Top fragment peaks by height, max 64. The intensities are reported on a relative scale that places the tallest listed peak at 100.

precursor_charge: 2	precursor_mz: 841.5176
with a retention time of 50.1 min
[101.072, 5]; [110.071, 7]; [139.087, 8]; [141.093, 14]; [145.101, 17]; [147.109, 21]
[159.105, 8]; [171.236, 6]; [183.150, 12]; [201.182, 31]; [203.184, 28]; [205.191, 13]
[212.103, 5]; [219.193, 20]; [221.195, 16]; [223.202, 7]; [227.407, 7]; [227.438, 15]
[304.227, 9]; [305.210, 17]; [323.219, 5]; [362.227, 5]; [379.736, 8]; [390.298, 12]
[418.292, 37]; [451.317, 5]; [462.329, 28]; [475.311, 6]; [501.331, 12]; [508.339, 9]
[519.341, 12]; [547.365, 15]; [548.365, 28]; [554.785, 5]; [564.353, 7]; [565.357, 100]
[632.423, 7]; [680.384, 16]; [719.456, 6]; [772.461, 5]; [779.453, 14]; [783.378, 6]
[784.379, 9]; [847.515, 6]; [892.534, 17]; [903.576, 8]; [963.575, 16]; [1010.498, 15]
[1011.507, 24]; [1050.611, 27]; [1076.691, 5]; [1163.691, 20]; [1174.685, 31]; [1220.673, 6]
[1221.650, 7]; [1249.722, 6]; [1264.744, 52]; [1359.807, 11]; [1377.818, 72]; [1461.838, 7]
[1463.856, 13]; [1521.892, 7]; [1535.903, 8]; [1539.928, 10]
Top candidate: [+304.2054]-LTLSALVD[+57.0215]GK[+304.2054]
Reliability: 0.80
Observed mass: 1681.021 Da
Peak annotations: 305.210 cleaved tag, 390.298 a1, 418.292 b1, 451.317 y1, 501.331 b2-H2O, 508.339 y2, 519.341 b2, 632.423 b3, 680.384 y3, 719.456 b4, 779.453 y4, 892.534 y5, 903.576 b6, 963.575 y6, 1050.611 y7, 1163.691 y8, 1174.685 b8, 1264.744 y9

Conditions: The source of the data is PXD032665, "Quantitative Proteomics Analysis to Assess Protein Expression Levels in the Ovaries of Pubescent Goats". Sample origin: Capra hircus. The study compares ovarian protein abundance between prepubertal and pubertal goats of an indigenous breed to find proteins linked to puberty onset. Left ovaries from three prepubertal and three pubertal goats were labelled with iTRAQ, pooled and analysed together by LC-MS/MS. Conditions of this sample: strain: Anhui white goat; material: ovary; itraq mix: prepubertal and pubertal ovaries. Digestion: trypsin. Spectra from Q Exactive HF.